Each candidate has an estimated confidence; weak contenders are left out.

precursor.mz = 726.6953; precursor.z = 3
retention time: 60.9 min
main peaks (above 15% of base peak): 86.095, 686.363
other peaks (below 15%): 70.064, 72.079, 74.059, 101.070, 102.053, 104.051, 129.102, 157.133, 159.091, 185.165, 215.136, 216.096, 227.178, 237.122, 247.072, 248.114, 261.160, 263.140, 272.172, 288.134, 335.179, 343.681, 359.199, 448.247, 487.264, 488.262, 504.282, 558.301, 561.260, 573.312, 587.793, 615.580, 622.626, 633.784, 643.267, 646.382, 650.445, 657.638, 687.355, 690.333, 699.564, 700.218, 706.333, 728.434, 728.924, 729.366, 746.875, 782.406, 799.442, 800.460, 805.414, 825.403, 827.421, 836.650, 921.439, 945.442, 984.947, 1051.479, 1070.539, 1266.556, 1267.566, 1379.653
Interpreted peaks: y2 at 272.172, y3 at 359.199, y5 at 487.264, y6 at 558.301, y7 at 686.363, y7^2 at 343.681, y8 at 799.442, y13^2 at 687.355, b5 at 504.282, b7 at 706.333, b8 at 805.414, b10 at 1051.479, b12 at 1266.556, b13 at 1379.653, y8-17 at 782.406, y9-17^2 at 448.247, b6-18 at 573.312, internal SQ at 216.096, internal LI at 227.178, Imm-P at 70.064, Imm-V at 72.079, Imm-L/I at 86.095, Imm-Q at 101.070, Imm-M at 104.051
ID: YGIGLSDVDMSQLIQAGASPR
Confidence: 0.99
Other possibilities: -
Chemical formula: C93H152N26O32S | Explained intensity: 57% | Backbone bonds with an ion: 11 of 20 | From protein: Protein MxaR involved in methanol oxidation (mxaR, G4SV09) | Location: 252-272 | Precursor neutral mass: 2177.064 Da | Residues whose order the peaks leave open: Y1-L5, S6-D7, D9-M10, S11-Q12, G17-A18, P20-R21

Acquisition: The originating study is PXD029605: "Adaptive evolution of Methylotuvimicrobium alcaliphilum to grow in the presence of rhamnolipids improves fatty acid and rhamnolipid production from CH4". Taxonomy: Methylotuvimicrobium alcaliphilum 20Z. Sample conditions: material: cells; medium: Pi medium with methane. Peptides were generated by digestion with trypsin. Mass spectrometer: 6550 iFunnel Q-TOF LC/MS.